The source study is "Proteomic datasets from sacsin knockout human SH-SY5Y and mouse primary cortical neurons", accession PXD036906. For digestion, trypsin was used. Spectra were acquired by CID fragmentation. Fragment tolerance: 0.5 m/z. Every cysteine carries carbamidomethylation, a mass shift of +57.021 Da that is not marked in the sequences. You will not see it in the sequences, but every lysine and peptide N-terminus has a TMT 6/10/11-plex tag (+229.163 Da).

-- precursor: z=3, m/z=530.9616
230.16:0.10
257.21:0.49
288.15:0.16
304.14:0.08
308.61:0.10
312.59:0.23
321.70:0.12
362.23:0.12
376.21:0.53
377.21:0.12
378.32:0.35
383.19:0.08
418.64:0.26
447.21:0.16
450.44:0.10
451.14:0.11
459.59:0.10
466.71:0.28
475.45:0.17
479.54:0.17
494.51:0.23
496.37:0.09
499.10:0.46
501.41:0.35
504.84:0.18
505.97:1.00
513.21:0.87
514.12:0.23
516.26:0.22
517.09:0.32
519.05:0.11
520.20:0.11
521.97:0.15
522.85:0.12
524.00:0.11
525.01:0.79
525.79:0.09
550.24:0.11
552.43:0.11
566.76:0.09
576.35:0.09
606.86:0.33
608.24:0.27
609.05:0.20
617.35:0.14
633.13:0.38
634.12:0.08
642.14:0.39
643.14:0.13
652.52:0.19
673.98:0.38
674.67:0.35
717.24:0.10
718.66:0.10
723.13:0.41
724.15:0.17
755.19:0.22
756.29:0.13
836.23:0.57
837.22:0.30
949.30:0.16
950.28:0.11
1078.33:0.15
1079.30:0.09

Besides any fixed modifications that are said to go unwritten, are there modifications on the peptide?
The answer is no.

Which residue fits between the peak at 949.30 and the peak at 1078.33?
For a gap of 129.03, the match is glutamate (E), with residue mass 129.04.

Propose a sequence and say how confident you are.
  EGCFIIEHK | near certain

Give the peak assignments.
257.21 y2(2+)
321.70 y3(2+)
362.23 b4(2+)
376.21 y1
377.21 y1 iso1
378.32 y4(2+)
418.64 b5(2+)
475.45 b6(2+)
513.21 y2
514.12 y2 iso1
525.01 prec-18(3+)
642.14 y3
643.14 y3 iso1
723.13 b4
724.15 b4 iso1
755.19 y4
756.29 y4 iso1
836.23 b5
837.22 b5 iso1
949.30 b6
950.28 b6 iso1
1078.33 b7
1079.30 b7 iso1

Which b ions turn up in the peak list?
b4, b5, b6 and b7.

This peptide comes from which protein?
Storkhead-box protein 2 (Stox2, Q499E5), residues 409 to 417.

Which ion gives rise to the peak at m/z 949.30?
The ion b6 gives the peak at m/z 949.30; it corresponds to the first 6 residues (EGCFII), charge 1+.